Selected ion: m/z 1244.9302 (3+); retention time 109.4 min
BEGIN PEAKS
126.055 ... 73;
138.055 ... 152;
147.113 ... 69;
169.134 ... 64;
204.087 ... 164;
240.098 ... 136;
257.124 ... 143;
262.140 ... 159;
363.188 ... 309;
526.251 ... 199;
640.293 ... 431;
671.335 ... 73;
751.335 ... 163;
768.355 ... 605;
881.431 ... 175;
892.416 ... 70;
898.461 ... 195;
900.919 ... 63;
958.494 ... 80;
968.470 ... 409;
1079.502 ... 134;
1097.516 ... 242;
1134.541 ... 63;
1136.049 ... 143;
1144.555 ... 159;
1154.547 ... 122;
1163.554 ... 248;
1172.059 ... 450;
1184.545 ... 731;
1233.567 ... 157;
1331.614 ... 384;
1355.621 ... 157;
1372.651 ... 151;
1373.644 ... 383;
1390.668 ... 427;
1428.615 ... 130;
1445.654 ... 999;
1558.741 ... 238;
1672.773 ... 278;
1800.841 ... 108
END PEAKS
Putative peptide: SERLSSAK(+42.01)TDC(+57.02)LPVSSTAQNINFSESIQNYTDK - low, 50% / (+42.01)-SERLSSAKTDC(+57.02)LPVSSTAQNINFSESIQNYTDK - low, 50%
Protein's organism: Homo sapiens
Measured neutral mass: 3731.769 Da
What each peak is, taking the likeliest candidate: 147.113: y1 +K; 262.140: y2 +D; 363.188: y3 +T; 526.251: y4 +Y; 640.293: y5 +N; 768.355: y6 +Q; 881.431: y7 +I; 968.470: y8 +S; 1097.516: y9 +E; 1184.545: y10 +S; 1331.614: y11 +F; 1445.654: y12 +N; 1558.741: y13 +I; 1672.773: y14 +N; 1800.841: y15 +Q; 900.919: y15^2+; 1172.059: y21^2+; 1390.668: b12; 1144.555: b21^2+; 1079.502: y9-H2O; 892.416: y15-NH3^2+; 1163.554: y21-NH3^2+; 1372.651: b12-H2O; 1373.644: b12-NH3; 1136.049: b21-NH3^2+

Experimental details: Sample origin: Homo sapiens. Conditions of this sample: strain: U2OS; material: cells; method: Q Exactive HF. Spectra were acquired by HCD fragmentation.